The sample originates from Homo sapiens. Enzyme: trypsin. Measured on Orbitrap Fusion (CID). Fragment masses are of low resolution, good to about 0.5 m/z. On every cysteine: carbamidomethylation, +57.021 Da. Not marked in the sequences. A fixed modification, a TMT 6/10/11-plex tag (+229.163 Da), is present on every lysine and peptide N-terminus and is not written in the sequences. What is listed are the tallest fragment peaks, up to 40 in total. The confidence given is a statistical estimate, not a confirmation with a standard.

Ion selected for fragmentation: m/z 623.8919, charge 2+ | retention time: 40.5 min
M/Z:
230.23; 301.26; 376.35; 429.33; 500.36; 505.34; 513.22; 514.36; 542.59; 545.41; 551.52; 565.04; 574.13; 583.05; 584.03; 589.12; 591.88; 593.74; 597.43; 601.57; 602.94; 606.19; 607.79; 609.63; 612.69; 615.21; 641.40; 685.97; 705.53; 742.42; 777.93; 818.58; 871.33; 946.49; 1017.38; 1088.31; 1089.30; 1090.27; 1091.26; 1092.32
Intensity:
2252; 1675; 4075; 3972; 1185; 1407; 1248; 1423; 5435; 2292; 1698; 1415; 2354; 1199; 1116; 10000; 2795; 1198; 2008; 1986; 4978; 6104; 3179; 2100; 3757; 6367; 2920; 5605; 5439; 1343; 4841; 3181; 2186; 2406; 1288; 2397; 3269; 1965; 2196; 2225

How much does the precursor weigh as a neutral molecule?
With 1.00728 as the proton mass, (m/z − 1.00728) × 2 = 1245.769 Da.

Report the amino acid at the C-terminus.
The residue is lysine (K).

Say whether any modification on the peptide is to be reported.
The answer is no.

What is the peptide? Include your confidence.
AQIVTEK - 0.99

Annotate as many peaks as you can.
{"precursor-H2O++": 615.21, "y3+": 606.19, "y4+": 705.53, "b3+": 542.59, "y1+": 376.35, "b2+": 429.33, "y5+": 818.58, "b4+": 641.40, "y6+": 946.49, "b6+": 871.33, "b1+": 301.26, "a3+": 514.36, "y2+": 505.34, "b5+": 742.42}

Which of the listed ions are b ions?
b1, b2, b3, b4, b5 and b6.

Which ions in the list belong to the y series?
y1, y2, y3, y4, y5 and y6.